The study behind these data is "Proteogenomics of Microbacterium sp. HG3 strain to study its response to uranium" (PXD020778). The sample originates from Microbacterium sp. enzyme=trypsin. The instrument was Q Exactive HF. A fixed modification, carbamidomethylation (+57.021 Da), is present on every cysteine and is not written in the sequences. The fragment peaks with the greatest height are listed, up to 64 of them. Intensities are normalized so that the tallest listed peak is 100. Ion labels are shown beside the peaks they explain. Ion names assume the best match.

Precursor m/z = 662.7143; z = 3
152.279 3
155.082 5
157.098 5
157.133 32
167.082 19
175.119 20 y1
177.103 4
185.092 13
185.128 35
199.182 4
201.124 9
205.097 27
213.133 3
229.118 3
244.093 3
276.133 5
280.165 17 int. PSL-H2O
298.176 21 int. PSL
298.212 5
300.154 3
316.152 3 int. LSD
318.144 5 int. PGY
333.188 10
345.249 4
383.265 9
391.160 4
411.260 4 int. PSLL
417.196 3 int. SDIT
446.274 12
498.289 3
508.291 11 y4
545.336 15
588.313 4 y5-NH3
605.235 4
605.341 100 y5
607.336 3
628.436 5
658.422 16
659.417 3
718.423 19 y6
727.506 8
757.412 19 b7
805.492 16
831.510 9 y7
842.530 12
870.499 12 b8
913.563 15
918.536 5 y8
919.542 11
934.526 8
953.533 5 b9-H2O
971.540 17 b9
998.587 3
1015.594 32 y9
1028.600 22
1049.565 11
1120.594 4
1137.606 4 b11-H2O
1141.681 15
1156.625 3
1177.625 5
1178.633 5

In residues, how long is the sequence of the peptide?
Number of residues: 18.

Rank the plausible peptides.
* KLAELSDITPSLLPGYLR 0.99

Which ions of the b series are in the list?
b7, b8 and b9.

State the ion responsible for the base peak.
You are looking at y5 at m/z 605.341, which corresponds to the last 5 residues (PGYLR), charge 1+.